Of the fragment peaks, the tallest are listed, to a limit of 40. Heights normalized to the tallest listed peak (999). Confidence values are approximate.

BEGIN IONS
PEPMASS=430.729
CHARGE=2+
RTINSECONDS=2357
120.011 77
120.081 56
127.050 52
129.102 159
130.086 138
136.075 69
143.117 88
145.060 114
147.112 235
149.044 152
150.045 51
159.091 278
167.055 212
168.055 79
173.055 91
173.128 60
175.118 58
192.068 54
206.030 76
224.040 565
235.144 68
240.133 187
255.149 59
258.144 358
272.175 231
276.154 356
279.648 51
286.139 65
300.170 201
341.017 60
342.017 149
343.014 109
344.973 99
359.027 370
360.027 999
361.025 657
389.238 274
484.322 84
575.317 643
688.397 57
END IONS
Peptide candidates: {"DGIWLEK": "99%"}
Mods: none
Chemical formula: C40H61N9O12
Matched intensity: 36%
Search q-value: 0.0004
Residues whose order the peaks leave open: D1-G2
Peak assignments: y1-18 129.102 | y1-17 130.086 | a2 145.060 | y1 147.112 | W immonium 159.091 | b2 173.055 | a3 258.144 | y2 276.154 | y4-17^2 279.648 | b3 286.139 | y3 389.238 | y4 575.317 | y5 688.397

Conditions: Digestion was done with trypsin. Spectra were acquired on Q Exactive HF.